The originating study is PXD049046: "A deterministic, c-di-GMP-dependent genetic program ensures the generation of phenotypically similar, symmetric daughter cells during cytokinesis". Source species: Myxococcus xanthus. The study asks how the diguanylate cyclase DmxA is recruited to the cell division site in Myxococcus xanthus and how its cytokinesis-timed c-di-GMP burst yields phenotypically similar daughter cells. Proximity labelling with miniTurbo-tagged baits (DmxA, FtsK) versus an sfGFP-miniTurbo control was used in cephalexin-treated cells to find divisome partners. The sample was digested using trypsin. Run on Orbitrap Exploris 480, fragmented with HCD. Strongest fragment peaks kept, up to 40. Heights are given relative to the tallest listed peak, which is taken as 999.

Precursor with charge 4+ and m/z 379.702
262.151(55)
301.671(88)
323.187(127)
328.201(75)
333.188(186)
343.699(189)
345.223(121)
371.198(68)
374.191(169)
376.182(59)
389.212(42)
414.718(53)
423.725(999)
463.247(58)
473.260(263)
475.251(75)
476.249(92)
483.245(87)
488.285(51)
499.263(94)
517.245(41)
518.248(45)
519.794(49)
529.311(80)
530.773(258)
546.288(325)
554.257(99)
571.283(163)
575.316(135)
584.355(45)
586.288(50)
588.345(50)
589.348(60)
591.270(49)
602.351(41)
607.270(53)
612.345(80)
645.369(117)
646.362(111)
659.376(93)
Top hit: KQAQDVVREEASR
Confidence: very strong
Molecular formula: C61H106N22O23
Theoretical neutral mass: 1514.7801 Da
Share of listed intensity explained: 49%
Backbone bonds with an ion: 8 of 12
Protein match: Small ribosomal subunit protein uS2 (rpsB, Q1D1H9)
Residues: 77-89
Organism: Myxococcus xanthus
Precursor neutral mass: 1514.779 Da
Ions assigned:
| m/z | ion |
|---|---|
| 262.151 | y2 |
| 328.201 | b3 |
| 333.188 | y3 |
| 374.191 | y6++ |
| 414.718 | y7-H2O++ |
| 423.725 | y7++ |
| 473.260 | y8++ |
| 530.773 | y9++ |
| 554.257 | b5-NH3 |
| 571.283 | b5 |
| 586.288 | y10-NH3++ |
| 591.270 | y5 |